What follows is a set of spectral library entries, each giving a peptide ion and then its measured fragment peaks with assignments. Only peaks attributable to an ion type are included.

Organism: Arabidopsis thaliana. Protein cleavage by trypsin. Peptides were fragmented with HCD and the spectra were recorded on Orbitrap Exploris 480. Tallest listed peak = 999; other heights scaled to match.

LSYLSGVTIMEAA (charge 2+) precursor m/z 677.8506
136.076 : 974 (imm. Y)
161.093 : 999 (y_2+)
173.092 : 86 (internal EA-CO)
173.129 : 180 (a_2+)
183.077 : 180 (internal EA-H2O)
187.145 : 186 (internal TI-CO)
201.087 : 118 (internal EA)
201.124 : 249 (b_2+)
215.140 : 234 (internal TI)
217.138 : 85 (internal IM-CO)
233.096 : 291 (internal ME-CO)
240.135 : 85 (internal LSG-H2O)
245.132 : 122 (internal IM)
251.104 : 94 (internal SY)
258.146 : 79 (internal LSG)
261.091 : 834 (internal ME)
272.125 : 247 (y_3-H2O+)
290.135 : 115 (y_3+)
332.128 : 266 (internal MEA)
345.178 : 89 (internal SGVT)
346.177 : 634 (b_3-H2O+)
364.188 : 327 (b_3+)
374.175 : 131 (internal IME)
421.176 : 152 (y_4+)
449.276 : 97 (a_4+)
475.222 : 128 (internal TIME)
477.272 : 107 (b_4+)
603.317 : 128 (b_6-H2O+)
621.325 : 112 (b_6+)
702.389 : 117 (b_7-H2O+)
720.396 : 184 (b_7+)
803.431 : 601 (b_8-H2O+)
821.443 : 255 (b_8+)
916.520 : 275 (b_9-H2O+)
Match confidence: high, 99%

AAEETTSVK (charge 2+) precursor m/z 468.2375
129.103 : 155 (y_1-H2O+)
143.082 : 999 (b_2+)
147.113 : 324 (y_1+)
173.093 : 190 (internal AE-CO)
201.088 : 113 (internal AE)
246.182 : 105 (y_2+)
272.125 : 88 (b_3+)
333.214 : 260 (y_3+)
401.166 : 113 (b_4+)
434.262 : 206 (y_4+)
535.311 : 362 (y_5+)
646.341 : 178 (y_6-H2O+)
664.352 : 561 (y_6+)
775.389 : 223 (y_7-H2O+)
793.395 : 933 (y_7+)
864.434 : 151 (y_8+)
Match confidence: high, 99%

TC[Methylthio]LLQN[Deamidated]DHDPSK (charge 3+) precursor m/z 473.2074
129.103 : 164 (y_1-H2O+)
130.087 : 84 (y_1-NH3+)
147.113 : 202 (y_1+)
185.092 : 53 (internal PS)
199.181 : 442 (internal LL-CO)
216.135 : 42 (y_2-H2O+)
223.058 : 999 (a_2+)
227.176 : 147 (internal LL)
234.146 : 182 (y_2+)
235.094 : 286 (internal C[Methylthio]L-CO)
242.151 : 129 (internal LQ)
251.053 : 506 (b_2+)
253.094 : 116 (internal DH)
263.089 : 187 (internal C[Methylthio]L)
292.147 : 51 (y_5++)
313.188 : 76 (y_3-H2O+)
331.198 : 831 (y_3+)
349.660 : 44 (y_6++)
359.122 : 32 (internal QN[Deamidated]D)
364.137 : 83 (b_3+)
368.121 : 119 (internal N[Deamidated]DH)
407.174 : 68 (y_7++)
446.226 : 122 (y_4+)
462.198 : 186 (y_8-H2O++)
462.690 : 444 (y_8-NH3++)
471.202 : 121 (y_8++)
483.148 : 285 (internal N[Deamidated]DHD)
527.745 : 215 (y_9++)
583.285 : 203 (y_5+)
698.312 : 145 (y_6+)
795.333 : 70 (y_7-H2O+)
813.339 : 613 (y_7+)
923.389 : 104 (y_8-H2O+)
924.373 : 342 (y_8-NH3+)
941.399 : 164 (y_8+)
1054.479 : 97 (y_9+)
Match confidence: high, 99%

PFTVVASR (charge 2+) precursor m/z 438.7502
120.081 : 201 (imm. F)
157.108 : 18 (y_1-H2O+)
173.129 : 134 (internal TV-CO)
175.120 : 137 (y_1+)
183.114 : 21 (internal TV-H2O)
201.124 : 123 (internal TV)
217.134 : 676 (a_2+)
245.129 : 226 (b_2+)
249.124 : 22 (internal FT)
262.153 : 21 (y_2+)
300.191 : 28 (internal TVV)
316.163 : 52 (y_3-NH3+)
328.168 : 67 (b_3-H2O+)
333.188 : 88 (y_3+)
346.177 : 91 (b_3+)
381.221 : 59 (y_7-H2O++)
415.232 : 36 (y_4-NH3+)
427.237 : 35 (b_4-H2O+)
429.747 : 73 (precursor-H2O++)
432.258 : 260 (y_4+)
531.326 : 281 (y_5+)
614.364 : 24 (y_6-H2O+)
632.374 : 999 (y_6+)
761.439 : 92 (y_7-H2O+)
779.444 : 569 (y_7+)
Match confidence: high, 99%

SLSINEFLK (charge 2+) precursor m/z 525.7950
120.081 : 44 (imm. F)
129.102 : 41 (y_1-H2O+)
130.087 : 35 (y_1-NH3+)
147.113 : 77 (y_1+)
173.129 : 999 (a_2+)
201.124 : 171 (b_2+)
226.083 : 13 (internal NE-H2O)
228.135 : 18 (internal IN)
244.094 : 67 (internal NE)
260.198 : 50 (y_2+)
270.145 : 29 (b_3-H2O+)
277.120 : 12 (internal EF)
288.156 : 32 (b_3+)
315.167 : 21 (internal SIN)
357.179 : 16 (internal INE)
391.162 : 66 (internal NEF)
407.266 : 64 (y_3+)
444.210 : 68 (internal SINE)
504.246 : 16 (internal INEF)
536.310 : 32 (y_4+)
633.326 : 23 (y_5-NH3+)
650.353 : 140 (y_5+)
763.438 : 66 (y_6+)
833.447 : 13 (y_7-NH3+)
850.469 : 432 (y_7+)
Match confidence: high, 99%

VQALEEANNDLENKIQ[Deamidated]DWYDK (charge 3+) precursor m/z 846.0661
129.102 : 284 (y_1-H2O+)
130.087 : 82 (y_1-NH3+)
136.076 : 225 (imm. Y)
147.113 : 218 (y_1+)
157.134 : 162 (internal AL-CO)
159.092 : 124 (imm. W)
185.129 : 130 (internal AL)
186.089 : 74 (internal AN)
200.103 : 69 (internal QA)
200.140 : 144 (a_2+)
211.108 : 289 (b_2-NH3+)
228.135 : 999 (b_2+)
230.078 : 72 (internal ND)
243.134 : 75 (internal LE)
244.093 : 71 (internal EN)
259.092 : 99 (internal EE)
262.141 : 390 (y_2+)
299.172 : 652 (b_3+)
343.162 : 109 (internal NDL)
425.204 : 199 (y_3+)
611.284 : 358 (y_4+)
726.313 : 100 (y_5+)
841.396 : 117 (y_13++)
855.352 : 262 (y_6+)
933.936 : 119 (y_15++)
934.432 : 236 (y_15++ isotope)
968.431 : 115 (y_7+)
969.442 : 121 (y_7+ isotope)
1054.467 : 100 (y_17-NH3++)
1146.517 : 137 (y_19-NH3++)
1210.577 : 156 (y_9+)
1339.622 : 93 (y_10+)
1452.701 : 85 (y_11+)
1567.723 : 79 (y_12+)
Match confidence: high, 99%